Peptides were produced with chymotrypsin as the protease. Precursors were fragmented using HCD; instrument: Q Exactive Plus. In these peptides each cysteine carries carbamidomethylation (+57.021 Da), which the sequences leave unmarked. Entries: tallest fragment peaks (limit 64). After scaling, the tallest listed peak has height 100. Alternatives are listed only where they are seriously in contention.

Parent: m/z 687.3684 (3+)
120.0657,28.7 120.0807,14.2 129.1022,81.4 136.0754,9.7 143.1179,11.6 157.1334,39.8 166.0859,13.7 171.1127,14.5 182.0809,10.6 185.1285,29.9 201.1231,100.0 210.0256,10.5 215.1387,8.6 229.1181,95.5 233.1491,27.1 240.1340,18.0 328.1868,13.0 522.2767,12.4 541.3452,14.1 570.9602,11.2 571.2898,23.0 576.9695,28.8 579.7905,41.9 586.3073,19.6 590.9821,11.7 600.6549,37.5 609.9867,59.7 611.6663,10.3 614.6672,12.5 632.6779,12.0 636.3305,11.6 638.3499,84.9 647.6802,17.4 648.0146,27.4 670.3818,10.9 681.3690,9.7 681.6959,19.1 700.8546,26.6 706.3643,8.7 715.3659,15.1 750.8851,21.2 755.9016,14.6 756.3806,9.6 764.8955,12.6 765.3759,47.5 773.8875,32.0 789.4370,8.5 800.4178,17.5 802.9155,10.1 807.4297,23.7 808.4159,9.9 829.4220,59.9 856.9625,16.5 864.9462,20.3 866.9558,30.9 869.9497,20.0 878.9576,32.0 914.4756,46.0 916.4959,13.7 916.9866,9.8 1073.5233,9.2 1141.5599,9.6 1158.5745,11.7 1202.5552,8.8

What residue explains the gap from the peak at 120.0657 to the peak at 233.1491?
The match is leucine or isoleucine (L/I): gap 113.0834, residue mass 113.0841.

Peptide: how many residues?
The peptide is 18 residues long.

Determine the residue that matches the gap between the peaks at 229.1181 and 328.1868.
The residue matching the gap of 99.0687 is valine (V), residue mass 99.0684.

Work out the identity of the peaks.
y1	120.0657
internal VA-CO	143.1179
internal AI-CO	157.1334
internal VA	171.1127
internal AI	185.1285
a2	201.1231
y2-H2O	215.1387
b2	229.1181
y2	233.1491
b3	328.1868
b9++	522.2767
b10++	579.7905
b11++	636.3305
parent-H2O+++	681.3690
parent-NH3+++	681.6959
b12++	700.8546
b13++	765.3759
y7	789.4370
y14++	802.9155
b14++	829.4220
y15++	866.9558
b15-H2O++	869.9497
b15++	878.9576
b16++	914.4756
y16++	916.4959
b10	1158.5745

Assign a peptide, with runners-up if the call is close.
DLVKERSSQDLEEKVAIT
Confidence: high

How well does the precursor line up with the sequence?
Taking 687.3672 as the calculated m/z, the error equals +1.8 ppm.

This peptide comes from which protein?
2-oxoglutarate dehydrogenase-like, mitochondrial (OGDHL, Q9ULD0), residues 897 to 914.

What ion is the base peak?
m/z 201.1231 represents a2, namely the first 2 residues (DL), charge 1+, minus CO.

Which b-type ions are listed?
b2, b3, b9, b10, b11, b12, b13, b14, b15 and b16.